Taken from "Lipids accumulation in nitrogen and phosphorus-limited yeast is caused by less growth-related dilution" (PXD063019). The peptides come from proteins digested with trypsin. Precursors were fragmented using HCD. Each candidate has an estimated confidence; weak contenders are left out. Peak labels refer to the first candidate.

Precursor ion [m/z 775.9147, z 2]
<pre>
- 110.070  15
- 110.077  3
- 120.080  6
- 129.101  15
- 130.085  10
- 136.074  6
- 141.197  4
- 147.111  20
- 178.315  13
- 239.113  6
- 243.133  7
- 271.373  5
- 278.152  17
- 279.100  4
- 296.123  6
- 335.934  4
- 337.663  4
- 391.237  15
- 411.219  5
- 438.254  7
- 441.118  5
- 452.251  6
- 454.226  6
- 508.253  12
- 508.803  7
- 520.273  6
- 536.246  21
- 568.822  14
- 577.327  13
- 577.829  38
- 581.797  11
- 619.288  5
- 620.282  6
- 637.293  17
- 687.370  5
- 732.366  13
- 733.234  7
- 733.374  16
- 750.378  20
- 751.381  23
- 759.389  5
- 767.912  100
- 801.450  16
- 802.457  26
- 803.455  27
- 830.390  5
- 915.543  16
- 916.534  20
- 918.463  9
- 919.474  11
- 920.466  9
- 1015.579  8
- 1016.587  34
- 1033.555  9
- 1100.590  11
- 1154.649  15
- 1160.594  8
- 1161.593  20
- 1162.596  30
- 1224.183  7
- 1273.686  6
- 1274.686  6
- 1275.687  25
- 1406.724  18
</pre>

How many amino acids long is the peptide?
A total of 14 residues.

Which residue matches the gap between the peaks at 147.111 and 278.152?
The two peaks differ by 131.041; this matches methionine (M), residue mass 131.040.

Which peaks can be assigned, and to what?
147.111: y1 +K | 278.152: y2 +M | 391.237: y3 +L | 520.273: y4 +E | 801.450: y7 +PAI | 1015.579: y9 +TL | 536.246: b5 | 637.293: b6 +T | 750.378: b7 +L | 918.463: b9 +PA | 1160.594: b11 +IE | 1273.686: b12 +L | 129.101: y1-H2O | 130.085: y1-NH3 | 687.370: y6-NH3 | 619.288: b6-H2O | 732.366: b7-H2O | 830.390: b8-NH3 | 508.253: a5 | 110.070: imm H | 1274.686: b12+i

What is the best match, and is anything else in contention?
(-17.03)-QTSVHTLPAIELMK (confident, 99%)

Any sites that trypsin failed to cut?
None.